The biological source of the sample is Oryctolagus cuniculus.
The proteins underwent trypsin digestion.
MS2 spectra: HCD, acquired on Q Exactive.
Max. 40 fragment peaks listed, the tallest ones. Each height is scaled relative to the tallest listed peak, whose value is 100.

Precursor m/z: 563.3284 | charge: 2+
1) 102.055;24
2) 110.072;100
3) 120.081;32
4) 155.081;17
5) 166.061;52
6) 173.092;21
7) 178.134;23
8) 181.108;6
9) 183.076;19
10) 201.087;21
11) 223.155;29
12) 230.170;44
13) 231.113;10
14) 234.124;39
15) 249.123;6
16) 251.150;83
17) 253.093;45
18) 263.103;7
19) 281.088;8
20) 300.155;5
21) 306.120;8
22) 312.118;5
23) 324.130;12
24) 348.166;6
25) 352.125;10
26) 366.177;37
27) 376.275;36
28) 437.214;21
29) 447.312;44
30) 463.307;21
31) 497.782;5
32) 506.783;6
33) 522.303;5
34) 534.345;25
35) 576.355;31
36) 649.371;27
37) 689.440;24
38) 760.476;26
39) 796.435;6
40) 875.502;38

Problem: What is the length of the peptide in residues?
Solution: 8 residues long.

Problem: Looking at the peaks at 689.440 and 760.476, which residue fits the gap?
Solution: Gap: 71.036 | Match: alanine (A) | Residue mass: 71.037

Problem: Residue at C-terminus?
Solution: Lysine [K].

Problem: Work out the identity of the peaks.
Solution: {"376.275": "y1+", "447.312": "y2+", "576.355": "y3+", "689.440": "y4+", "760.476": "y5+", "875.502": "y6+", "506.783": "y7++", "251.150": "b2+", "366.177": "b3+", "437.214": "b4+", "497.782": "y7-H2O++", "348.166": "b3-H2O+", "223.155": "a2+", "173.092": "internal EA-CO", "183.076": "internal EA-H2O", "201.087": "internal EA", "253.093": "internal HD", "300.155": "internal DAL", "324.130": "internal HDA", "102.055": "E immonium", "110.072": "H immonium", "230.170": "tag ion"}

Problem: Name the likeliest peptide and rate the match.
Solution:
#1 LHDALEAK(tmt) 0.99

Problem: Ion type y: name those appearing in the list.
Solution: y1, y2, y3, y4, y5, y6 and y7.